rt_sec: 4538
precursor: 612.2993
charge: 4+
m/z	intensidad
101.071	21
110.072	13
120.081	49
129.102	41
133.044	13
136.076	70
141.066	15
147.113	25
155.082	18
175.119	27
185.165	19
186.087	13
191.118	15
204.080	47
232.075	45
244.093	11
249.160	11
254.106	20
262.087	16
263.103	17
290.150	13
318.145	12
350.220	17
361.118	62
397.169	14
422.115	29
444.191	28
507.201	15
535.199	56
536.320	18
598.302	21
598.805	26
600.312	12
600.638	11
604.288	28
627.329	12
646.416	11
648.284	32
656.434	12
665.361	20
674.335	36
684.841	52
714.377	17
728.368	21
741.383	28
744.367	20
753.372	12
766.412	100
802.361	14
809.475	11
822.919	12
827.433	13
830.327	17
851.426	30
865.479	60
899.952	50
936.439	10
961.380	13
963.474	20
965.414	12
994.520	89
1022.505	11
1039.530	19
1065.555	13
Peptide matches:
- M(+15.99)NC(+57.02)ILPGYIDSLNHKPETAEK 0.65
- M(+15.99)NC(+57.02)LLPGYIDSLNHKPETAEK 0.30
Mass alone cannot separate the I and L versions.
Neutral mass: 2445.168 Da
Interpreted peaks (best match): H immonium 110.072, y1-H2O 129.102, C(cam) immonium 133.044, Y immonium 136.076, y1 147.113, b2 262.087, int. PGY 318.145, b3 422.115, b4 535.199, y11++ 627.329, b5 648.284, y6 674.335, y12++ 684.841, y13++ 741.383, b7 802.361, y14++ 822.919, y15++ 851.426, y16++ 899.952, b8 965.414
Probably co-isolated: C(+57.02)AEVTEFTLR/2 at m/z 613.30, with y1 175.119, b2 232.075, b3 361.118, y4 536.320, y5 665.361, y6 766.412, y7 865.479, y8 994.520, y9 1065.555

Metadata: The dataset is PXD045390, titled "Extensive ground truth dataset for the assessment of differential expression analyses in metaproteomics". Peptides were generated by digestion with trypsin. Instrument: Orbitrap Exploris 480, HCD.